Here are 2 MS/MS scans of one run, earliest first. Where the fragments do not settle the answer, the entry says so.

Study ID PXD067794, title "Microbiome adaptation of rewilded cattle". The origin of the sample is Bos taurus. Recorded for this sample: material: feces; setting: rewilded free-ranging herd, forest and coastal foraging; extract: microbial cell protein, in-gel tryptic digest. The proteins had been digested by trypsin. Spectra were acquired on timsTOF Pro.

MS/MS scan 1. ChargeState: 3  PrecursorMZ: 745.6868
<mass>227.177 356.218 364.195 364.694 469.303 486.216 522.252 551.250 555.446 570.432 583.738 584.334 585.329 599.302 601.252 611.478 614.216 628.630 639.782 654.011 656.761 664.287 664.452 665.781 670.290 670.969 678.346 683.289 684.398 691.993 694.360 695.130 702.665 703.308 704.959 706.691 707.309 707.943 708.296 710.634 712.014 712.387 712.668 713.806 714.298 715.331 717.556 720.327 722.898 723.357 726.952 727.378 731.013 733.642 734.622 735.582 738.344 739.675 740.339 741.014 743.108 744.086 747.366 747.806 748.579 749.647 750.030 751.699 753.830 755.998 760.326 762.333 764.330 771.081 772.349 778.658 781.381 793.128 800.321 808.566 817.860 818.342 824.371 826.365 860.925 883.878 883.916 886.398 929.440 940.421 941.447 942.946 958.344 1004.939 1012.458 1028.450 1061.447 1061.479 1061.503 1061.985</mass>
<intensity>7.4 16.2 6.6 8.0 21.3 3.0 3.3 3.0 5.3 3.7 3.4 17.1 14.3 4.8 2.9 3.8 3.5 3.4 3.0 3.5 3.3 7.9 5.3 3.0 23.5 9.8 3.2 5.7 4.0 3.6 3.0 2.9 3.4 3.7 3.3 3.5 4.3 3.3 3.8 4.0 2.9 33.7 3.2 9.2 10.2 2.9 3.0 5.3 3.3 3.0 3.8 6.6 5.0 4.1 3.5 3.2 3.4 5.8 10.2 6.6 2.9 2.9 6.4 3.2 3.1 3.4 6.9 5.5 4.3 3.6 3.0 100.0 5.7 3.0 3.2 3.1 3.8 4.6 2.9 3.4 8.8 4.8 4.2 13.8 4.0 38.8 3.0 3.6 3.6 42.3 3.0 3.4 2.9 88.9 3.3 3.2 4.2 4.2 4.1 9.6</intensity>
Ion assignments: 727.38: y6 | 364.20: y6^2 | 601.25: y10^2 | 713.81: y12^2 | 762.33: y13^2 | 826.37: y14^2 | 883.88: y15^2 | 940.42: y16^2 | 1004.94: y17^2 | 1061.48: y18^2 | 227.18: b2 | 356.22: b3 | 469.30: b4 | 584.33: b5 | 712.39: b6 | 656.76: y11-NH3^2 | 753.83: y13-NH3^2 | 817.86: y14-NH3^2 | 739.68: prec-H2O^3 | 1061.99: y18^2 M+1
Top candidate: LLELDQPPQDDEDPDS[Formyl]PKR [fairly confident]
Intensity explained: 55%; Cleavages seen: 9 of 18; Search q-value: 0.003; Protein match: Cathelicidin-1 (CATHL1, P22226)

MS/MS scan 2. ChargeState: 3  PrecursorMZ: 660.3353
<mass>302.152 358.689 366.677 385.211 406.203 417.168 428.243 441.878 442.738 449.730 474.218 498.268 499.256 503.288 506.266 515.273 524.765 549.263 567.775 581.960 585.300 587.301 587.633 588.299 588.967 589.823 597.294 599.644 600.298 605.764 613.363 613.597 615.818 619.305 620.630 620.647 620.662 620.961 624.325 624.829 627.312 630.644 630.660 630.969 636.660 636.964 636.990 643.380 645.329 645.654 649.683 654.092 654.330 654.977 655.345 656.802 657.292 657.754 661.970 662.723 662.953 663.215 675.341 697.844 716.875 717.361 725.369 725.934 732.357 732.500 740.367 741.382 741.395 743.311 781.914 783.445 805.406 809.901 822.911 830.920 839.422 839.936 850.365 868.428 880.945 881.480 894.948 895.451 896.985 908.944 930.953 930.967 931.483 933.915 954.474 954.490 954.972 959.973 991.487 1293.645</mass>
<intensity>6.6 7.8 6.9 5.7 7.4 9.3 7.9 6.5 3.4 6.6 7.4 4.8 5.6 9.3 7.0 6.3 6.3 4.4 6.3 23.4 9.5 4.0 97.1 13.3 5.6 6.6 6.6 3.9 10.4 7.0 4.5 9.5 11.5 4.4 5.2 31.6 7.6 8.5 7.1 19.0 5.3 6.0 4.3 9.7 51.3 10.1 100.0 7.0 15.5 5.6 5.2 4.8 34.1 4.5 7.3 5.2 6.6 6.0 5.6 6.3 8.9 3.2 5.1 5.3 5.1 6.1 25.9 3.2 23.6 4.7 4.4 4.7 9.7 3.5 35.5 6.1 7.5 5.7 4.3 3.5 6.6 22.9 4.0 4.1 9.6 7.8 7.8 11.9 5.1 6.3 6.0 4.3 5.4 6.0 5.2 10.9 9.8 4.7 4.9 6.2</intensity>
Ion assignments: 732.36: y6 | 366.68: y6^2 | 725.37: y12^2 | 781.91: y13^2 | 839.42: y14^2 | 880.95: y15^2 | 587.63: y15^3 | 954.47: y16^2 | 636.66: y16^3 | 302.15: b3 | 442.74: b8^2 | 567.78: b10^2 | 624.33: b11^2 | 741.38: b13^2 | 822.91: b14^2 | 830.92: y14-NH3^2 | 615.82: b11-NH3^2 | 654.33: prec-H2O^3 | 636.99: y16^3 M+1 | 954.97: y16^2 M+1
Top candidate: AFT[Dehydrated]DLTRPYSLFSYSTK [leaning]; else AFTD[Dehydrated]LTRPYSLFSYSTK [doubtful]
The site of the modification is ambiguous.
Protein match: Mucosal pentraxin (MPTX, Q3T166)